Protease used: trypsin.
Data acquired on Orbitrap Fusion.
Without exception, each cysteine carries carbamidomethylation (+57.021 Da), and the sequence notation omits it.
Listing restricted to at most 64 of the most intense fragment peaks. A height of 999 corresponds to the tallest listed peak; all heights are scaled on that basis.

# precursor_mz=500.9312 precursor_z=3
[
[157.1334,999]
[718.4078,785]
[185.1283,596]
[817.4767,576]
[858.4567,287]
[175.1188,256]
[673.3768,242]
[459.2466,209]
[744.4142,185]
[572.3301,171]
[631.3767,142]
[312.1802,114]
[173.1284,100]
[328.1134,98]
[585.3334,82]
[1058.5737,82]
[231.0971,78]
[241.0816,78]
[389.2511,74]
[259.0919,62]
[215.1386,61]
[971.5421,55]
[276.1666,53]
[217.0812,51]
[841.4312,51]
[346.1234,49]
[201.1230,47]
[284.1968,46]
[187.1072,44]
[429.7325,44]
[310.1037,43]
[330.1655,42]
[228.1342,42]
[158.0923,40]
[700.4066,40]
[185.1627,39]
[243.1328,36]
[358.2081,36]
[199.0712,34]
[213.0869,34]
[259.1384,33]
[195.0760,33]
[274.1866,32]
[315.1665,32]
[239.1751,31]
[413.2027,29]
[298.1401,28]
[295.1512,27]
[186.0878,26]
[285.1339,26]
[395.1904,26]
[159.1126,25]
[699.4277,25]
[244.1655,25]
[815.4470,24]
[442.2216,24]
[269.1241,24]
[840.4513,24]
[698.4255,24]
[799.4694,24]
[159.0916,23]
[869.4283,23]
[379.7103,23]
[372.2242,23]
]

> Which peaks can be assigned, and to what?
175.12 [y1 +R]; 312.18 [y2 +H]; 459.25 [y3 +F]; 572.33 [y4 +L]; 673.38 [y5 +T]; 744.41 [y6 +A]; 858.46 [y7 +N]; 429.73 [y7^2]; 971.54 [y8 +L]; 1058.57 [y9 +S]; 185.13 [b2 +AL]; 158.09 [y1-NH3]; 295.15 [y2-NH3]; 442.22 [y3-NH3]; 840.45 [y7-H2O]; 841.43 [y7-NH3]; 157.13 [a2]; 173.13 [int SL-CO]; 186.09 [int NA]; 199.07 [int ES-H2O]; 201.12 [int SL]; 215.14 [int TL]; 217.08 [int ES]; 228.13 [int LN]; 231.10 [int EE-CO]; 241.08 [int EE-H2O]; 243.13 [int LE]; 259.09 [int EE]; 285.13 [int FH]; 315.17 [int SLN]; 328.11 [int EES-H2O]; 330.17 [int ESL]; 346.12 [int EES]

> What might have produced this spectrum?
ALEESLNATLFHR
Confidence in the match: 99%

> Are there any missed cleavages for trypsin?
Count: 0.

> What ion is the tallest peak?
What appears at m/z 157.1334 is a2, namely the first 2 residues (AL), charge 1+, minus CO.

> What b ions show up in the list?
b2.

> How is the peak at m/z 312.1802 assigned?
Assignment for m/z 312.1802: y2, i.e. the last 2 residues (HR), charge 1+.